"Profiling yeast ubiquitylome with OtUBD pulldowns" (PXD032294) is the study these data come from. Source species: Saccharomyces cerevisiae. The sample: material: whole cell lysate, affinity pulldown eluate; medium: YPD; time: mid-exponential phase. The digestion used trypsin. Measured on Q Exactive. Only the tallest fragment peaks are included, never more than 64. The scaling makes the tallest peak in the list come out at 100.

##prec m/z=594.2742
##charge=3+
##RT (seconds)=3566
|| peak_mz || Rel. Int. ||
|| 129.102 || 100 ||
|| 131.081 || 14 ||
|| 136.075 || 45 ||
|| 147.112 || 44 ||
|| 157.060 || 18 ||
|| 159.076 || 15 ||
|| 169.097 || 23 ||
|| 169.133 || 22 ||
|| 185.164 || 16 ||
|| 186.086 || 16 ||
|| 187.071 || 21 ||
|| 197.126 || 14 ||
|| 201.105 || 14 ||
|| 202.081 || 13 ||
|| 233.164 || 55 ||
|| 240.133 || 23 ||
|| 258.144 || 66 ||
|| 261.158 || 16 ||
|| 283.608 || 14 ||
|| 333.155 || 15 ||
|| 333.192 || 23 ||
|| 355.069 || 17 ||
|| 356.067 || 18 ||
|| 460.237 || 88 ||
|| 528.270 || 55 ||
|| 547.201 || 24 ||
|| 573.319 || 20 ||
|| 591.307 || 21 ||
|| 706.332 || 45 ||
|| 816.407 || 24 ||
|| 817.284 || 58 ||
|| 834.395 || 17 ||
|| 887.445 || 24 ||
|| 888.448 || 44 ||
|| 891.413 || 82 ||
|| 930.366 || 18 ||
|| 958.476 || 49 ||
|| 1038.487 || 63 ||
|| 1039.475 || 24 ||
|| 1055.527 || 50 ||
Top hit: SNDETPVFGQDQNTTK (fairly high)
Modified residues: none
Chemical formula: C73H113N21O31
Precursor mass error: +5.4 ppm
Intensity explained: 32%
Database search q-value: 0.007
Species: Saccharomyces cerevisiae
Observed mass: 1779.801 Da
Order not fixed by the main ion series: S1-N2, D3-T5, P6-V7, Q12-T15
Fragment assignments: y1 = 147.112 | y5 = 591.307 | y6 = 706.332 | y7 = 834.395 | y8 = 891.413 | y9 = 1038.487 | b2 = 202.081 | b5 = 547.201 | y1-18 = 129.102 | int(FGQ) = 333.155